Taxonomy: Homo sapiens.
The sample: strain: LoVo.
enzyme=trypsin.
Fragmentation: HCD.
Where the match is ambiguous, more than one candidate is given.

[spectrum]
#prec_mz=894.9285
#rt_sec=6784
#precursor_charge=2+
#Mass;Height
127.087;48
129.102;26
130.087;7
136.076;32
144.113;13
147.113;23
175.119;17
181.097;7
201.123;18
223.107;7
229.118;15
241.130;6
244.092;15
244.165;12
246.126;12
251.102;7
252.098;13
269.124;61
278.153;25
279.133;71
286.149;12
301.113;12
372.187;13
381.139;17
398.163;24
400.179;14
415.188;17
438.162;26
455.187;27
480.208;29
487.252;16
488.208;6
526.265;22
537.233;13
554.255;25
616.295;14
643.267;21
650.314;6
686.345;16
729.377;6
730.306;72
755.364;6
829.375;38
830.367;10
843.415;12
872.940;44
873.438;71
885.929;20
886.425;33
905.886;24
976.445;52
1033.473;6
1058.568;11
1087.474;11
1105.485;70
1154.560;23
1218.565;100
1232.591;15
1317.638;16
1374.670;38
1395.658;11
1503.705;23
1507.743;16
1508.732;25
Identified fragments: 1218.565 -> y10, 730.306 -> y6, 1105.485 -> y9, 269.124 -> b2-NH3, 976.445 -> y8, 829.375 -> y7, 1374.670 -> y12, 886.425 -> p-NH3^2+, 136.076 -> imm. Y, 480.208 -> y4, 455.187 -> b4-NH3, 129.102 -> y1-H2O, 554.255 -> b5-NH3, 278.153 -> y2, 398.163 -> b3-NH3, 147.113 -> y1, 1503.705 -> y13, 643.267 -> y5, 885.929 -> p-H2O^2+, 415.188 -> b3, 1317.638 -> y11, 244.092 -> internal NE, 400.179 -> internal NEGV, 144.113 -> a1, 286.149 -> b2, 301.113 -> internal NEG, 1087.474 -> y9-H2O, 223.107 -> internal SY-CO, 130.087 -> y1-NH3, 251.102 -> internal SY, 650.314 -> y11-H2O^2+
Proposed sequence: [Carbamyl]-KNEGVIEFVSYSDMK
Reliability: favoured
Other contenders: K[Carbamyl]NEGVIEFVSYSDMK (outside chance)
The site of the modification is ambiguous.
From protein: Serine/arginine-rich splicing factor 4 (SRSF4, Q08170)
Position in protein: 140-154
Precursor neutral mass: 1787.842 Da